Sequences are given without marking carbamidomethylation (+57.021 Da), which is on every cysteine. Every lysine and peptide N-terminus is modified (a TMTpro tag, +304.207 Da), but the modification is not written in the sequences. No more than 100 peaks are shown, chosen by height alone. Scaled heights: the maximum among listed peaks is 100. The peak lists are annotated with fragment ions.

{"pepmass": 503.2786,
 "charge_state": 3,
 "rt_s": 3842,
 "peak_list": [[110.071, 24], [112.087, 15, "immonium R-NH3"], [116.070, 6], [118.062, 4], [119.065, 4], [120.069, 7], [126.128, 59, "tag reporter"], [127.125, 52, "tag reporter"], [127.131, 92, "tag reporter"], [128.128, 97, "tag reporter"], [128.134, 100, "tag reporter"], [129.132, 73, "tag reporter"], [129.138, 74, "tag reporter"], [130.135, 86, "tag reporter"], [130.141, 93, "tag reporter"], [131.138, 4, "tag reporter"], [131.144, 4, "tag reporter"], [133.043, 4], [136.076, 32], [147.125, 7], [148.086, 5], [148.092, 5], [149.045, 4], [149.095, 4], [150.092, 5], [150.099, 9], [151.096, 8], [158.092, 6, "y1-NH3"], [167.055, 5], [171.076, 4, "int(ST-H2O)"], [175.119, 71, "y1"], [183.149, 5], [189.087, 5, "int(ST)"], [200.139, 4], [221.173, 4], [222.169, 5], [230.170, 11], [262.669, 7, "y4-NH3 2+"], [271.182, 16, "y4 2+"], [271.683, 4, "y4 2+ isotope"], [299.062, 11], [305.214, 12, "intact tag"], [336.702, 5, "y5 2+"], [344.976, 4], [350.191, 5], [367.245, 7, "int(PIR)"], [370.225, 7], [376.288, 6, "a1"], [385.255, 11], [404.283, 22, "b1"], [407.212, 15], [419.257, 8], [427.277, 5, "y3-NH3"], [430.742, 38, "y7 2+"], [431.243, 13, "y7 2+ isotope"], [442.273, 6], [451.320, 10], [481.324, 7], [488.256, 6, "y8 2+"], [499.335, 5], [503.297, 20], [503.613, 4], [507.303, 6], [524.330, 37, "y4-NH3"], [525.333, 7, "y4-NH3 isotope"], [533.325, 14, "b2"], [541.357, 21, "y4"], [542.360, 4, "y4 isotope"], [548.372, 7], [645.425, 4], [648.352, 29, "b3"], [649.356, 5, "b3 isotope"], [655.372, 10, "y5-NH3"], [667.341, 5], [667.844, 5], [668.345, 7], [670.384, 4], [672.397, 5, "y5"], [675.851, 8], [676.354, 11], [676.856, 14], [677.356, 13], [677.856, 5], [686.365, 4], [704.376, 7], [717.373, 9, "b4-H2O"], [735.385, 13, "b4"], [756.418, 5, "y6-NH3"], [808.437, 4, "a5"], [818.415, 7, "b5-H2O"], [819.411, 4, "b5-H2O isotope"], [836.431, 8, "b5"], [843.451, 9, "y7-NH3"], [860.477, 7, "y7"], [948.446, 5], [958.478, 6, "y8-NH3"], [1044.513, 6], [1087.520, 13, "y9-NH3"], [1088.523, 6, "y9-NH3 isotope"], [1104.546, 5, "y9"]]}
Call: VEDSTMPIRR
Assignment confidence: very high
Not ruled out: n/a
PTMs: only the fixed ones
Chemical formula: C57[13C]7H111N17[15N]2O20S
Monoisotopic mass: 1506.8149 Da
Precursor mass error: -0.6 ppm
Cleavages seen: 7 of 9
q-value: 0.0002
Protein match: Heterochromatin protein 1-binding protein 3 (HP1BP3, Q5SSJ5)
Species: Homo sapiens
Neutral mass: 1506.814 Da
Order taken from the database: P7-R9

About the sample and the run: Biological source: Homo sapiens. Cleavage enzyme: trypsin. Instrument: Orbitrap Exploris 480, HCD.